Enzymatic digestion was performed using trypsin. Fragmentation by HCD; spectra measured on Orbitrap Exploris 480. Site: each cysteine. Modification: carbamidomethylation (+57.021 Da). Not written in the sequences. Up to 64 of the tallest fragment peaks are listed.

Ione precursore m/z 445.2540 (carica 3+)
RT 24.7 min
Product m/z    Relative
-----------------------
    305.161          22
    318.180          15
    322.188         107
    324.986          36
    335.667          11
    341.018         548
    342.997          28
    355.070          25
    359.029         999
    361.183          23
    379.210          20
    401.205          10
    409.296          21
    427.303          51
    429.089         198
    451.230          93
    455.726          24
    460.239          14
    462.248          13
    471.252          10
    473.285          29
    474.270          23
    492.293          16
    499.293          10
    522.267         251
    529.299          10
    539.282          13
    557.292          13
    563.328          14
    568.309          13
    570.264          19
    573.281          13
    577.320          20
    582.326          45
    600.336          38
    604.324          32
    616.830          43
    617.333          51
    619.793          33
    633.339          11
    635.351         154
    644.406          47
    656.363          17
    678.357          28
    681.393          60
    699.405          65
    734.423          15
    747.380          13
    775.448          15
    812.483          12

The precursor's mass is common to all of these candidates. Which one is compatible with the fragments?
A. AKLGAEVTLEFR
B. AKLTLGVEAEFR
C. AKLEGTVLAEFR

Answer: C (AKLEGTVLAEFR).

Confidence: near certain
Ions assigned:
- 322.19: y2
- 451.23: y3
- 522.27: y4
- 635.35: y5
- 318.18: y5 2+
- 734.42: y6
- 600.34: b6
- 699.41: b7
- 812.48: b8
- 305.16: y2-NH3
- 582.33: b6-H2O
- 681.39: b7-H2O
- 401.21: LEGT internal